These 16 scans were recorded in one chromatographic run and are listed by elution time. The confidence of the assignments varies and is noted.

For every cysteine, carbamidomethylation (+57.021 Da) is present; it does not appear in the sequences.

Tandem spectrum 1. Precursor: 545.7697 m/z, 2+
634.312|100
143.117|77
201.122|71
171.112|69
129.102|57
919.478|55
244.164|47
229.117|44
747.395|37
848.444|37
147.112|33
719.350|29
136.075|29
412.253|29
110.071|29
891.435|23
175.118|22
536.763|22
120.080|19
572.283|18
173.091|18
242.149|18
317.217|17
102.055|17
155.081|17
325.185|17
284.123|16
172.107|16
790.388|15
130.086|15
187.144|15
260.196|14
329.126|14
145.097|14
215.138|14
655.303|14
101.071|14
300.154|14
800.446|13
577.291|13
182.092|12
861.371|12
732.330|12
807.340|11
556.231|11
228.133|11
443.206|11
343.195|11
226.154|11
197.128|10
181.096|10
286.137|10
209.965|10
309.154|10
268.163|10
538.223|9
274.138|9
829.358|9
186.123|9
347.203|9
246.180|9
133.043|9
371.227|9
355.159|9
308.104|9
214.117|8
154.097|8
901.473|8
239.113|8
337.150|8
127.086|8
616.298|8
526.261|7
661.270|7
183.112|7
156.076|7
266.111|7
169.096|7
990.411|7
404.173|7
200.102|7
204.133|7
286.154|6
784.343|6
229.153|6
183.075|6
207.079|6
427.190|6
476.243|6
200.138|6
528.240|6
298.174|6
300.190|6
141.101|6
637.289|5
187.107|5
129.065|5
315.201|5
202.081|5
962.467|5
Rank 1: QATAFCPAPK
ID confidence: 99%
Chemical formula: C48H75N13O14S; Monoisotopic mass: 1089.5277 Da; Intensity explained: 28%; Precursor neutral mass: 1089.525 Da; Order not fixed by the main ion series: none
Peaks accounted for:
101.071 → a1
120.080 → immonium F
129.102 → y1-18
130.086 → y1-17
133.043 → immonium C(cam)
147.112 → y1
172.107 → a2
182.092 → b2-18
183.075 → b2-17
200.102 → b2
226.154 → y2-18
244.164 → y2
284.123 → b3-17
298.174 → y3-17
315.201 → y3
329.126 → int(CPA)
355.159 → b4-17
412.253 → y4
536.763 → precursor-18^2
572.283 → y5
661.270 → b6-18
719.350 → y6
790.388 → y7
829.358 → b8-18
891.435 → y8
962.467 → y9

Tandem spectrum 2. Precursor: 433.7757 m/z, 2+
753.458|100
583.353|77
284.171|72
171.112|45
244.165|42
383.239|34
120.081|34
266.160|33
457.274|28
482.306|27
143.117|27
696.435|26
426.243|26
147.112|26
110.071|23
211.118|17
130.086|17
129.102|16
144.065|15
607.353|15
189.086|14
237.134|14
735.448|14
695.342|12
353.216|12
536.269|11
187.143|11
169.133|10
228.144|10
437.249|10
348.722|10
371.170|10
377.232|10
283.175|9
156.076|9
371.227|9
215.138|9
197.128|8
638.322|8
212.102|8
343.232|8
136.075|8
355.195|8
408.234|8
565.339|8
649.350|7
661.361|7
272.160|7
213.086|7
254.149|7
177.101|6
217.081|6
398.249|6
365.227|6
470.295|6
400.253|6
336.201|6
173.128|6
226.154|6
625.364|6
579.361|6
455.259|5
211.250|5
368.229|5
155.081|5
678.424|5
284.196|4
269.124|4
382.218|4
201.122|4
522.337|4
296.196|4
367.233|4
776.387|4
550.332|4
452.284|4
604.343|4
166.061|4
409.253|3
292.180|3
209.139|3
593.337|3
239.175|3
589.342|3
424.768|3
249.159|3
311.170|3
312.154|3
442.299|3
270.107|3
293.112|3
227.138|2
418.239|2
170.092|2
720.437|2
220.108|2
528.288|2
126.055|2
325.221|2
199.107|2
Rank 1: LGLTVVHK
ID confidence: 98%
Chemical formula: C40H71N11O10; Monoisotopic mass: 865.5385 Da; Intensity explained: 59%; Precursor neutral mass: 865.537 Da; Order not fixed by the main ion series: none
Peaks accounted for:
110.071 → immonium H
129.102 → y1-18
130.086 → y1-17
143.117 → a2
147.112 → y1
171.112 → b2
173.128 → int(TV-28)
187.143 → int(LT-28)
197.128 → int(LT-18)
201.122 → int(TV)
209.139 → int(VH-28)
215.138 → int(LT)
237.134 → int(VH)
254.149 → int(GLT-18)
266.160 → y2-18
272.160 → int(GLT)
283.175 → y5-18^2
284.171 → y2
284.196 → b3
292.180 → y5^2
336.201 → int(VVH)
348.722 → y6^2
365.227 → y3-18
367.233 → b4-18
368.229 → y7-18^2
371.227 → int(GLTV)
377.232 → y7^2
383.239 → y3
424.768 → precursor-18^2
437.249 → int(TVVH)
482.306 → y4
565.339 → y5-18
583.353 → y5
678.424 → y6-18
696.435 → y6
720.437 → b7
735.448 → y7-18
753.458 → y7

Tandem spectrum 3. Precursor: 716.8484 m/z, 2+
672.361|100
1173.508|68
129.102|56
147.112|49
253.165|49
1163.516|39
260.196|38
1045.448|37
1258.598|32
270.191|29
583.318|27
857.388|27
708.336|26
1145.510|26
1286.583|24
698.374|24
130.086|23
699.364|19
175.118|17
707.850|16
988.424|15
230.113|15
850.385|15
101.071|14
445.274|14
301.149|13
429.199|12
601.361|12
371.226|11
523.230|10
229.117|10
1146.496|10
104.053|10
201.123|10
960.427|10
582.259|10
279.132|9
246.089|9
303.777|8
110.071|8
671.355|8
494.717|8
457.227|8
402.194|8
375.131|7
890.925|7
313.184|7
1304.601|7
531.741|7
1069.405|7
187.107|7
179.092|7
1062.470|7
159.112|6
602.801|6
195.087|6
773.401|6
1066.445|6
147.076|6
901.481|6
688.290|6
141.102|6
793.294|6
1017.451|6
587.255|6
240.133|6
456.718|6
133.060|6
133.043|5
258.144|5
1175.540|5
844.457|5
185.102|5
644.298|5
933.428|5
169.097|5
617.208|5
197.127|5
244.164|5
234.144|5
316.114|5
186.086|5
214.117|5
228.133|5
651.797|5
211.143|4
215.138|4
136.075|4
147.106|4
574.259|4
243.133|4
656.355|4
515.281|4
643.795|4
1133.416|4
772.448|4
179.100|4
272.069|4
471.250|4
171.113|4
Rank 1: IRPTDCNMGQLK
ID confidence: 85%
Chemical formula: C58H101N19O19S2; Monoisotopic mass: 1431.6963 Da; Intensity explained: 58%; Precursor neutral mass: 1431.682 Da; Order not fixed by the main ion series: I1-R2, P3-D5, C6-N7
Peaks accounted for:
101.071 → immonium Q
104.053 → immonium M
129.102 → y1-18
130.086 → y1-17
133.043 → immonium C(cam)
147.112 → y1
186.086 → int(GQ)
246.089 → int(NM)
253.165 → b2-17
260.196 → y2
270.191 → b2
371.226 → y3-17
429.199 → b7^2
445.274 → y4
494.717 → b8^2
523.230 → b9^2
582.259 → y10^2
583.318 → b5
587.255 → b10^2
643.795 → b11^2
644.298 → b11^2 isotope
651.797 → y11-17^2
707.850 → precursor-18^2
708.336 → precursor-17^2
850.385 → y7
857.388 → b7
960.427 → a8
988.424 → b8
1017.451 → a9
1045.448 → b9
1145.510 → y10-18
1146.496 → y10-17
1163.516 → y10
1173.508 → b10
1258.598 → a11
1286.583 → b11

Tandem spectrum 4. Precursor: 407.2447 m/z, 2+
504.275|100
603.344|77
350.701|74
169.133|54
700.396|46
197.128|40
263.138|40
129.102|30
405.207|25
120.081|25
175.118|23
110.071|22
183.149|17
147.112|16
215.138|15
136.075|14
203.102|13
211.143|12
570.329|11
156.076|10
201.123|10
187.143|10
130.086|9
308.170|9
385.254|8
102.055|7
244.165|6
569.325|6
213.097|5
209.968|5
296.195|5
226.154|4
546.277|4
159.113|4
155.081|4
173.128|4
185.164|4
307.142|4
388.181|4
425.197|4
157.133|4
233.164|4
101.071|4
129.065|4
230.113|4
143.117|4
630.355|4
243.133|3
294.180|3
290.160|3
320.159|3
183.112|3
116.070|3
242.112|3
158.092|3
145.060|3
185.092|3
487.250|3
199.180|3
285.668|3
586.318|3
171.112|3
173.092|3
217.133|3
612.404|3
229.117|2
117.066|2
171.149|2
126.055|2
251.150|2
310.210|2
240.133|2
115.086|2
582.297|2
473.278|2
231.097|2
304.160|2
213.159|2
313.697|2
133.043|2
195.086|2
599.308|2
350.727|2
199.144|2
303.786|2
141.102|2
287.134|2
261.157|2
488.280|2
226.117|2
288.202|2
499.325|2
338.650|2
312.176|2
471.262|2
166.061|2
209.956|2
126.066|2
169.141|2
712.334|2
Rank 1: LPVVTER
ID confidence: 95%
Chemical formula: C36H64N10O11; Monoisotopic mass: 812.4756 Da; Intensity explained: 58%; Precursor neutral mass: 812.475 Da; Order not fixed by the main ion series: none
Peaks accounted for:
102.055 → immonium E
158.092 → y1-17
169.133 → int(PV-28)
171.149 → int(VV-28)
173.128 → int(VT-28)
175.118 → y1
183.112 → int(VT-18)
183.149 → a2
197.128 → int(PV)
199.144 → int(VV)
201.123 → int(VT)
203.102 → int(TE-28)
211.143 → b2
231.097 → int(TE)
287.134 → y2-17
296.195 → int(PVV)
304.160 → y2
310.210 → b3
350.701 → y6^2
388.181 → y3-17
405.207 → y3
487.250 → y4-17
504.275 → y4
586.318 → y5-17
603.344 → y5
700.396 → y6

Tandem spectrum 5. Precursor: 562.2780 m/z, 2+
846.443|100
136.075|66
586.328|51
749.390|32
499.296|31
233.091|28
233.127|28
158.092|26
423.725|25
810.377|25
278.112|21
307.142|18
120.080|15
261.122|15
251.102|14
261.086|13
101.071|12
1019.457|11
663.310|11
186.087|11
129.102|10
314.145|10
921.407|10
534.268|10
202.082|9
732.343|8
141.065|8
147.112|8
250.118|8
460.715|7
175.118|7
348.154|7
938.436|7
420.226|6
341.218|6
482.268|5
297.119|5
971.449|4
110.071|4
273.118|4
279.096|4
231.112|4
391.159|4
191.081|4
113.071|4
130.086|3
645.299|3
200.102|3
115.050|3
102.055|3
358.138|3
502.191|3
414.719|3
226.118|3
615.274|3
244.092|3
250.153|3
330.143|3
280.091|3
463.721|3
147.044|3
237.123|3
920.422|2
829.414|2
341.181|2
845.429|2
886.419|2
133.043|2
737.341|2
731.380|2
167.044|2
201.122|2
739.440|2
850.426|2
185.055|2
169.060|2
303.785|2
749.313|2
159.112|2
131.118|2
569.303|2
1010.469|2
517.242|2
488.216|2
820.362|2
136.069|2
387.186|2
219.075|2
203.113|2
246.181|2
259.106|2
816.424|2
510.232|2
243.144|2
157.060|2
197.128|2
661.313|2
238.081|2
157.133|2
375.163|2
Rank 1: YNPYSPQVR
ID confidence: 85%
Chemical formula: C51H74N14O15; Monoisotopic mass: 1122.5458 Da; Intensity explained: 61%; Precursor neutral mass: 1122.541 Da; Order not fixed by the main ion series: Y1-N2, P6-V8
Peaks accounted for:
101.071 → immonium Q
136.075 → immonium Y
158.092 → y1-17
175.118 → y1
226.118 → int(PQ)
233.091 → int(YS-18)
233.127 → int(PY-28)
250.118 → a2
250.153 → y4^2
251.102 → int(YS)
261.086 → b2-17
261.122 → int(PY)
278.112 → b2
330.143 → int(PYS-18)
348.154 → int(PYS)
358.138 → b3-17
375.163 → b3
414.719 → y7-18^2
423.725 → y7^2
482.268 → y4-17
499.296 → y4
569.303 → y5-17
586.328 → y5
731.380 → y6-18
749.390 → y6
829.414 → y7-17
846.443 → y7

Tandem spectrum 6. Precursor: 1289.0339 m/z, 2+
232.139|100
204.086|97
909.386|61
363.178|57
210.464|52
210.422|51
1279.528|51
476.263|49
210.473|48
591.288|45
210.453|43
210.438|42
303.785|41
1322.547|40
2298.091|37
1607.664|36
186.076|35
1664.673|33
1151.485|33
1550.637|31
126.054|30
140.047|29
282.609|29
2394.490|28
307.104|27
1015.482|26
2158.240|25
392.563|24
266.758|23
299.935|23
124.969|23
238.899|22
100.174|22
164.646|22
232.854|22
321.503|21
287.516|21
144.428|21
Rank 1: no reliable match
Precursor neutral mass: 2576.053 Da

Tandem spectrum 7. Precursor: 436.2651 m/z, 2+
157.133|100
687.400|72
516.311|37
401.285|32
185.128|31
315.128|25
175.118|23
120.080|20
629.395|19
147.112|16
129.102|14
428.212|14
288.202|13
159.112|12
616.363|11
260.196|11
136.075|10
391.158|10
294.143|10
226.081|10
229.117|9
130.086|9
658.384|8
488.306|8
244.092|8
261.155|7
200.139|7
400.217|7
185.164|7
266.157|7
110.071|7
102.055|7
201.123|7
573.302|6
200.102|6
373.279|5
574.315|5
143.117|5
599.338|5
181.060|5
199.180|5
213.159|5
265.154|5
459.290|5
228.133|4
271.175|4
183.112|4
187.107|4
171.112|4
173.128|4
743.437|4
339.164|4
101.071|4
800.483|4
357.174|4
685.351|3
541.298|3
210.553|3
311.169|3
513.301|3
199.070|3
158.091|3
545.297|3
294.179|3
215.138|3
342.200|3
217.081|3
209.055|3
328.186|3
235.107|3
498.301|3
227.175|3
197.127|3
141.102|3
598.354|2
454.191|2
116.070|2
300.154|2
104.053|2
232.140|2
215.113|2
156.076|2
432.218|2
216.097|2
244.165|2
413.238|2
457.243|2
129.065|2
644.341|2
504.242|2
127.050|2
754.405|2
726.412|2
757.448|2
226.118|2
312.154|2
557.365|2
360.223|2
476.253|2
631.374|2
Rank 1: AILDVVNK
ID confidence: 98%
Chemical formula: C39H70N10O12; Monoisotopic mass: 870.5175 Da; Intensity explained: 36%; Precursor neutral mass: 870.516 Da; Order not fixed by the main ion series: none
Peaks accounted for:
129.102 → y1-18
130.086 → y1-17
147.112 → y1
157.133 → a2
185.128 → b2
261.155 → y2
328.186 → int(LDV)
342.200 → int(ILD)
360.223 → y3
413.238 → b4
428.212 → int(DVVN)
459.290 → y4
574.315 → y5
687.400 → y6
800.483 → y7

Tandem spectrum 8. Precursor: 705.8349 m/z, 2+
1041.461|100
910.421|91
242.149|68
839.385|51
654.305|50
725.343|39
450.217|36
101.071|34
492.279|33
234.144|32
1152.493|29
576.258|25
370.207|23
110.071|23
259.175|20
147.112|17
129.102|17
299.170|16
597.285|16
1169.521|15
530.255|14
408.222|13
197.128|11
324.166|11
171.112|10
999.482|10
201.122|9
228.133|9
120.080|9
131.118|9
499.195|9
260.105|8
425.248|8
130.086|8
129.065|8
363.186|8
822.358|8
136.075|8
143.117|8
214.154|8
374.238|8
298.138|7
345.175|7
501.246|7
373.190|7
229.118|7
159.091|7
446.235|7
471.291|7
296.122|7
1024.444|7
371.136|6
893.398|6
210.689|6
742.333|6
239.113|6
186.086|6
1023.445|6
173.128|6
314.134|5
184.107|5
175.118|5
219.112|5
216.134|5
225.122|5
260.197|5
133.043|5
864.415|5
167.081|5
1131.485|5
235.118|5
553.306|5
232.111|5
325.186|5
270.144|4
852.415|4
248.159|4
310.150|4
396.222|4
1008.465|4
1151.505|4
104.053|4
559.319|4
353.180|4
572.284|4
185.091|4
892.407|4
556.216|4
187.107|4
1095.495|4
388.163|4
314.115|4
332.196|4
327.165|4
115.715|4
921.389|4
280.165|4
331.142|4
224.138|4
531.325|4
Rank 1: none found
Precursor neutral mass: 1409.655 Da

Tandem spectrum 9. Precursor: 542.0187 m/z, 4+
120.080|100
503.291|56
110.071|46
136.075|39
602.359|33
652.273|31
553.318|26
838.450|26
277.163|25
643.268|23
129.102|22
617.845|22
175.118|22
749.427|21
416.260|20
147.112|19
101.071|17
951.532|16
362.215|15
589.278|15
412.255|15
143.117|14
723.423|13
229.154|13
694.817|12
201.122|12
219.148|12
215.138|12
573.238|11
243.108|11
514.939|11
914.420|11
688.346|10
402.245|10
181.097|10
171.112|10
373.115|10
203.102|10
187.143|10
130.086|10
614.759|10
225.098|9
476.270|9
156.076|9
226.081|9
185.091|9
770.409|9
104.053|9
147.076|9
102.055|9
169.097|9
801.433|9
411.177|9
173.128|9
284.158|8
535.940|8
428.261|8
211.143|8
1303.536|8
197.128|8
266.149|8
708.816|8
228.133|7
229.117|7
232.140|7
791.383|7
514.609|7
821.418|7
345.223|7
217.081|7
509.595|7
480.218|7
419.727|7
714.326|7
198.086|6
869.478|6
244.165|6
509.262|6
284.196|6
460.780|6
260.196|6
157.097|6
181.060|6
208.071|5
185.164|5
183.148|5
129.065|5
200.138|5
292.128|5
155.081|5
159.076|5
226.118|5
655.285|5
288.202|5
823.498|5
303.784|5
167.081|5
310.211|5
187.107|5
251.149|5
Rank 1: GGIDHPHVGCDTGIFVTNIR
ID confidence: 99%
Chemical formula: C93H145N29O29S; Monoisotopic mass: 2164.0484 Da; Intensity explained: 33%; Precursor neutral mass: 2164.046 Da; Order not fixed by the main ion series: G1-I3, D4-H5, P6-H7, V8-D11, T12-G13
Peaks accounted for:
110.071 → immonium H
120.080 → immonium F
175.118 → y1
200.138 → a3
228.133 → b3
288.202 → y2
402.245 → y3
480.218 → b5
503.291 → y4
573.238 → b11^2
602.359 → y5
614.759 → b12-18^2
643.268 → b13-18^2
652.273 → b13^2
708.816 → b14^2
714.326 → b7
749.427 → y6
1303.536 → b13

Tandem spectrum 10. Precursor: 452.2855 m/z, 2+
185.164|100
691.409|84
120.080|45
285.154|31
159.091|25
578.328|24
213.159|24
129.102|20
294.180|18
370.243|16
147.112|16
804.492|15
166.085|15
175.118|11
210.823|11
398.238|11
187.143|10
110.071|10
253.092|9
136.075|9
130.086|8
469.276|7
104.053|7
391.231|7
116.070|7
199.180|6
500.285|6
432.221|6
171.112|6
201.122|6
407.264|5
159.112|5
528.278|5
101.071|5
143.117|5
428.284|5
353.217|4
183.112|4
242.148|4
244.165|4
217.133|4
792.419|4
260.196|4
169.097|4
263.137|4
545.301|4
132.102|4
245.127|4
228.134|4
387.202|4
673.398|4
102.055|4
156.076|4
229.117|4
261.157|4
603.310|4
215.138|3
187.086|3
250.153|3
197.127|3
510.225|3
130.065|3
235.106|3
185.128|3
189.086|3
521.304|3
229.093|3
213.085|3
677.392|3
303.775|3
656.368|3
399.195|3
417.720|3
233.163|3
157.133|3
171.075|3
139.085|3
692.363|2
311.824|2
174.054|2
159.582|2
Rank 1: VILGNLFK
ID confidence: 98%
Chemical formula: C44H74N10O10; Monoisotopic mass: 902.5589 Da; Intensity explained: 57%; Precursor neutral mass: 902.556 Da; Order not fixed by the main ion series: none
Peaks accounted for:
120.080 → immonium F
129.102 → y1-18
130.086 → y1-17
143.117 → int(LG-28)
147.112 → y1
171.112 → int(LG)
185.164 → a2
213.159 → b2
228.134 → int(NL)
261.157 → y4^2
285.154 → int(LGN)
294.180 → y2
398.238 → int(ILGN)
407.264 → y3
432.221 → int(GNLF)
521.304 → y4
578.328 → y5
691.409 → y6
804.492 → y7

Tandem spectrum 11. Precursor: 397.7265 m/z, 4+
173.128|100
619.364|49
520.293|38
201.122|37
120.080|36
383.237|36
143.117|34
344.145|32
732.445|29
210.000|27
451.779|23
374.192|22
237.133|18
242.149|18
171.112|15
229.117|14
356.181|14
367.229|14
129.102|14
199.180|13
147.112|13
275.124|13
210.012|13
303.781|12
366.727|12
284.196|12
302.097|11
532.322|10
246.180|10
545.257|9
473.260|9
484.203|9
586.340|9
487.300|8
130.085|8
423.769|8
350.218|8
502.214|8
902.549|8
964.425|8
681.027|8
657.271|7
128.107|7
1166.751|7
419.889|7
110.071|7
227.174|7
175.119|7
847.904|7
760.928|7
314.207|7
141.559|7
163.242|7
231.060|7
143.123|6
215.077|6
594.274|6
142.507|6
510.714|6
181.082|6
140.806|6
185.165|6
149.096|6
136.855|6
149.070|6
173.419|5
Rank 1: SILDDAAGLIVHHVK
ID confidence: 99%
Chemical formula: C71H118N20O21; Monoisotopic mass: 1586.8780 Da; Intensity explained: 66%; Precursor neutral mass: 1586.877 Da; Order not fixed by the main ion series: S1-I2, D4-A6, G8-L9
Peaks accounted for:
110.071 → immonium H
129.102 → y1-18
130.085 → y1-17
143.117 → int(GL-28)
147.112 → y1
171.112 → int(GL)
173.128 → a2
199.180 → int(IL-28)
201.122 → b2
227.174 → int(IL)
229.117 → int(LD)
231.060 → int(DD)
237.133 → int(VH)
242.149 → int(AGL)
246.180 → y2
275.124 → int(HH)
284.196 → int(GLI)
302.097 → int(DDA)
314.207 → b3
344.145 → int(LDD)
350.218 → int(IVH)
366.727 → y6^2
374.192 → int(VHH)
383.237 → y3
451.779 → y8^2
473.260 → int(VHHV)
487.300 → y9^2
520.293 → y4
619.364 → y5
732.445 → y6
902.549 → y8

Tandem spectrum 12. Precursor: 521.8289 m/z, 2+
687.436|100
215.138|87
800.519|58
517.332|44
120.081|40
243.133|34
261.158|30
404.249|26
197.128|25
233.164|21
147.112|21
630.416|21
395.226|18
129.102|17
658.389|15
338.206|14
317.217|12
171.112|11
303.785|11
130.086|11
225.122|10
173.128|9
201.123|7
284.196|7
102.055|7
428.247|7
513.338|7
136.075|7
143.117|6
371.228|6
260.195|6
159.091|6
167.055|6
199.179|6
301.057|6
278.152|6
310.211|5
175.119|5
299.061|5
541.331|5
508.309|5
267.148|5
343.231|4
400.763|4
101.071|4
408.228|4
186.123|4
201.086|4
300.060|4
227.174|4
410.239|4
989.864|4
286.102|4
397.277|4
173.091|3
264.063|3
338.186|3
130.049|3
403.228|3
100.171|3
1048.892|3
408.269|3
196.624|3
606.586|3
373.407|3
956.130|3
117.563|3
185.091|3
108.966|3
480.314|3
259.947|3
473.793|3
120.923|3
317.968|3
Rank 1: ELLGLLSGIK
ID confidence: 99%
Chemical formula: C48H87N11O14; Monoisotopic mass: 1041.6434 Da; Intensity explained: 64%; Precursor neutral mass: 1041.643 Da; Order not fixed by the main ion series: E1-L2
Peaks accounted for:
102.055 → a1
129.102 → y1-18
130.086 → y1-17
143.117 → int(LG-28)
147.112 → y1
171.112 → int(LG)
173.128 → int(LS-28)
199.179 → int(LL-28)
201.123 → int(LS)
215.138 → a2
225.122 → b2-18
227.174 → int(LL)
243.133 → b2
260.195 → y2
284.196 → int(LLG)
317.217 → y3
338.206 → b3-18
371.228 → int(GLLS)
395.226 → b4-18
397.277 → int(LLGL)
400.763 → y8^2
404.249 → y4
508.309 → b5-18
517.332 → y5
630.416 → y6
687.436 → y7
800.519 → y8

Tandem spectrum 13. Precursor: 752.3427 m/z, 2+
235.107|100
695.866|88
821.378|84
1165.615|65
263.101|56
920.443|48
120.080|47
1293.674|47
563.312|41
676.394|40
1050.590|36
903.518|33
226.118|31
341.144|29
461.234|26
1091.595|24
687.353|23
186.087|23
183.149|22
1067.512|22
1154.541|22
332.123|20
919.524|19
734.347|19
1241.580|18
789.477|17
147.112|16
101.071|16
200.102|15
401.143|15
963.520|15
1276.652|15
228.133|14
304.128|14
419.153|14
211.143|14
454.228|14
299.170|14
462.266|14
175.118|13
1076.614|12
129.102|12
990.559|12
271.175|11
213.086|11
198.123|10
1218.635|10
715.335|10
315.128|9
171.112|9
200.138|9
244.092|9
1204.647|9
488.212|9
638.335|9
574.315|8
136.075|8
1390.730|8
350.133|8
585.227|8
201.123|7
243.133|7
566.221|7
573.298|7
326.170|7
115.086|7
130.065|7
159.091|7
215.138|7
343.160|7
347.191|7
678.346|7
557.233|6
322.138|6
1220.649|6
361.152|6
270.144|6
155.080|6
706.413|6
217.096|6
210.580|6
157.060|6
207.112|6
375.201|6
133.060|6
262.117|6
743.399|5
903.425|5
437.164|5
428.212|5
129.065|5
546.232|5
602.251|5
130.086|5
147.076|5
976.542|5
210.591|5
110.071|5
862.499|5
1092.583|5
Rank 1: not identified
Precursor neutral mass: 1502.671 Da
Several fragments fit a peptide of similar m/z: LPQDFNLLTSSLR, 2+, precursor 752.41. Ions: y1 175.118, b2 211.143, b4 454.228, y4 462.266, y5 563.312, y6 676.394, y9 1050.590, y10 1165.615, y11 1293.674, y12 1390.730

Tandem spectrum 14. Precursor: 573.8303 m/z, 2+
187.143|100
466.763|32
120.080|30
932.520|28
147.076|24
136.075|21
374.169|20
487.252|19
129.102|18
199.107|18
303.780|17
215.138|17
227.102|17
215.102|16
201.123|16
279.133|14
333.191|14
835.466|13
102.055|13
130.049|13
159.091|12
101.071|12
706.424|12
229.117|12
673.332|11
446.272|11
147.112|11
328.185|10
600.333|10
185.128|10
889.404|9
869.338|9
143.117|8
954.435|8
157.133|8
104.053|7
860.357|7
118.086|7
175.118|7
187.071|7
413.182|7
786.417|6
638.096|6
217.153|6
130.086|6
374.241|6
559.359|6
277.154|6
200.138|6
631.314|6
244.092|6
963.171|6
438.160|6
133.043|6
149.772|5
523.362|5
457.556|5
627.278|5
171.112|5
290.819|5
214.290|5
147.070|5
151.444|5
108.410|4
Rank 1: TIPEFLLWK
ID confidence: 99%
Chemical formula: C58H87N11O13; Monoisotopic mass: 1145.6485 Da; Intensity explained: 49%; Precursor neutral mass: 1145.646 Da; Order not fixed by the main ion series: T1-I2
Peaks accounted for:
102.055 → immonium E
120.080 → immonium F
129.102 → y1-18
130.086 → y1-17
147.112 → y1
159.091 → immonium W
187.143 → a2
215.138 → b2
333.191 → y2
374.169 → int(PEF)
374.241 → int(FLL)
446.272 → y3
466.763 → y7^2
487.252 → int(IPEF)
559.359 → y4
600.333 → int(PEFLL)
706.424 → y5
786.417 → int(PEFLLW)
835.466 → y6
932.520 → y7

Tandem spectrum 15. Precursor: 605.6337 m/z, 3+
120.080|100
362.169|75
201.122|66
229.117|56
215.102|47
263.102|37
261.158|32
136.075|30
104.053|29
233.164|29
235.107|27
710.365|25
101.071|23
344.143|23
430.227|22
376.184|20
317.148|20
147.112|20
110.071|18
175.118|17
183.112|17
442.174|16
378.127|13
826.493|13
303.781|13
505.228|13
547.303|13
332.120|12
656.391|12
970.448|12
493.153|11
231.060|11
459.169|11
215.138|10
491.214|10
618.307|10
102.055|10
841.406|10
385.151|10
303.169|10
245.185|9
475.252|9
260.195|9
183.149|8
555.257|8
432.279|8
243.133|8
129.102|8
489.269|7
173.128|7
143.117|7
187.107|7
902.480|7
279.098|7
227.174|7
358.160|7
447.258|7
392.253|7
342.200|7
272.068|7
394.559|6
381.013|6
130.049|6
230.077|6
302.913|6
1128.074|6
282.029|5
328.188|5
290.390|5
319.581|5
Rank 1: none found
Precursor neutral mass: 1813.879 Da

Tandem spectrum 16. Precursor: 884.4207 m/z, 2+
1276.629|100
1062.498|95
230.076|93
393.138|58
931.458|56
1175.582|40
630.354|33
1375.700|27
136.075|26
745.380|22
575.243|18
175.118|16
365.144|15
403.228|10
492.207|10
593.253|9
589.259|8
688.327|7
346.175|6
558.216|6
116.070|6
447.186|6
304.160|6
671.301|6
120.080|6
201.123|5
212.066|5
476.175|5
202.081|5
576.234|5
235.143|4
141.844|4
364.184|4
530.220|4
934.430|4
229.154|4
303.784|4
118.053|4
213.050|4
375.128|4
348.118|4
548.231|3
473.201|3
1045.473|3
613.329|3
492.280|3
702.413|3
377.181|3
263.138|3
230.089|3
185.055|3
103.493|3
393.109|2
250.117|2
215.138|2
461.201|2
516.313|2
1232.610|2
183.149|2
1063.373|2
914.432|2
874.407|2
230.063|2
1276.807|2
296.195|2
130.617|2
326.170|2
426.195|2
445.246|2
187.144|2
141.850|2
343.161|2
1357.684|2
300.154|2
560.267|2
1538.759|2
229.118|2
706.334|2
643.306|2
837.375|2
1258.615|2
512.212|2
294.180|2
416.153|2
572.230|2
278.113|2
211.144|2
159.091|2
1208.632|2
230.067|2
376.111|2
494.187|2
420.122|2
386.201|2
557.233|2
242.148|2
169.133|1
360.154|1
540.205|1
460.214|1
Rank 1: DNYVTIMWDNIVER
ID confidence: 99%
Chemical formula: C78H118N20O25S; Monoisotopic mass: 1766.8298 Da; Intensity explained: 83%; Precursor neutral mass: 1766.827 Da; Order not fixed by the main ion series: D1-N2
Peaks accounted for:
136.075 → immonium Y
159.091 → immonium W
175.118 → y1
187.144 → int(TI-28)
201.123 → int(VT)
202.081 → a2
212.066 → b2-18
213.050 → b2-17
215.138 → int(TI)
229.118 → int(VE)
230.076 → b2
235.143 → int(YV-28)
250.117 → int(NY-28)
263.138 → int(YV)
278.113 → int(NY)
304.160 → y2
343.161 → int(DNI)
346.175 → int(TIM)
364.184 → int(YVT)
365.144 → a3
375.128 → b3-18
376.111 → b3-17
377.181 → int(NYV)
386.201 → y3-17
393.138 → b3
403.228 → y3
416.153 → int(WDN)
445.246 → int(VTIM)
492.207 → b4
516.313 → y4
575.243 → b5-18
593.253 → b5
613.329 → y5-17
630.354 → y5
688.327 → b6-18
706.334 → b6
745.380 → y6
837.375 → b7
914.432 → y7-17
931.458 → y7
1045.473 → y8-17
1062.498 → y8
1175.582 → y9
1258.615 → y10-18
1276.629 → y10
1357.684 → y11-18
1375.700 → y11
1538.759 → y12

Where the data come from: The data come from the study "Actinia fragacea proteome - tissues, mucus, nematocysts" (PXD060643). Material from Actinia fragacea was analysed. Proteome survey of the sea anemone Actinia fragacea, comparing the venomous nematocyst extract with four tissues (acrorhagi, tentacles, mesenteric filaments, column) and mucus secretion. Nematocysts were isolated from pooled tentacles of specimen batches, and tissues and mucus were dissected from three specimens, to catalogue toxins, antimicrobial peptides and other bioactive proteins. Sample details: extract: SDT buffer protein extract, trypsin digest. Digest: trypsin. The fragmentation method was HCD, and the measurements were made on Q Exactive HF.